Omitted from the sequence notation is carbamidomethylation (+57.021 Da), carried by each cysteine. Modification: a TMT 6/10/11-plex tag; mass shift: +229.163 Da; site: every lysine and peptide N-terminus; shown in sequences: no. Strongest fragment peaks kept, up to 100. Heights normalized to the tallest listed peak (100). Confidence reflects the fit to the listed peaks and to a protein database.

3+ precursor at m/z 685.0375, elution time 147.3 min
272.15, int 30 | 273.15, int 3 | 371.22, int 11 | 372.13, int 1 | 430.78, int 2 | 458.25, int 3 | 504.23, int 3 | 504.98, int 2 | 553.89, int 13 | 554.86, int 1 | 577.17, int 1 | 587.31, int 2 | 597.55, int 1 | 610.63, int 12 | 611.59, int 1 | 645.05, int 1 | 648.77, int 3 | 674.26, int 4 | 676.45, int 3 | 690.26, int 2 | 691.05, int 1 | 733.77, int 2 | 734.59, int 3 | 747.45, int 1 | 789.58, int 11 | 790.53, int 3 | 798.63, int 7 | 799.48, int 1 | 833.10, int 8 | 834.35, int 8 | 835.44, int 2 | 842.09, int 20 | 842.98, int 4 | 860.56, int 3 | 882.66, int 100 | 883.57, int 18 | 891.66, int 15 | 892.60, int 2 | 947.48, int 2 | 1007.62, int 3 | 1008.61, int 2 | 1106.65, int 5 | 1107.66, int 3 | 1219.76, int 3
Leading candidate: VAAEFLFVLCSESVPR
Conf.: 0.99
Mods: only the fixed ones
Elemental formula: C91[13C]4H150N21[15N]O26S
Theoretical neutral mass: 2052.0917 Da
Error: -0.5 ppm
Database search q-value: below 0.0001
Source protein: Chaperone Ric-8A (RIC8A, Q9NPQ8)
Precursor neutral mass: 2052.091 Da
Peak assignments: 272.15: y2, 371.22: y3, 372.13: y3 M+1, 458.25: y4, 504.23: b7^2+, 553.89: b8^2+, 587.31: y5, 610.63: b9^2+, 674.26: y6, 733.77: b11^2+, 747.45: b5, 789.58: b12-H2O^2+, 798.63: b12^2+, 833.10: b13-H2O^2+, 834.35: y7, 835.44: y7 M+1, 842.09: b13^2+, 860.56: b6, 882.66: b14-H2O^2+, 891.66: b14^2+, 947.48: y8, 1007.62: b7, 1008.61: b7 M+1, 1106.65: b8, 1107.66: b8 M+1, 1219.76: b9

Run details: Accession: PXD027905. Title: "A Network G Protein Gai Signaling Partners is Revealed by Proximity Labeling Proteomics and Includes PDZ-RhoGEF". Sample organism: Homo sapiens. The study used BioID2 proximity labeling in intact cells to find proteins that selectively interact with the GTP-bound (active) form of Gαi1. Biotinylated proteins from cells expressing BioID2-tagged Gαi1 constructs, including a constitutively active mutant, were compared by TMT 10-plex quantitative proteomics. All conditions are multiplexed in one pooled, fractionated sample. Protein cleavage by trypsin. Data were collected with CID fragmentation on Orbitrap Fusion. MS2 resolution: low (0.5 m/z tolerance).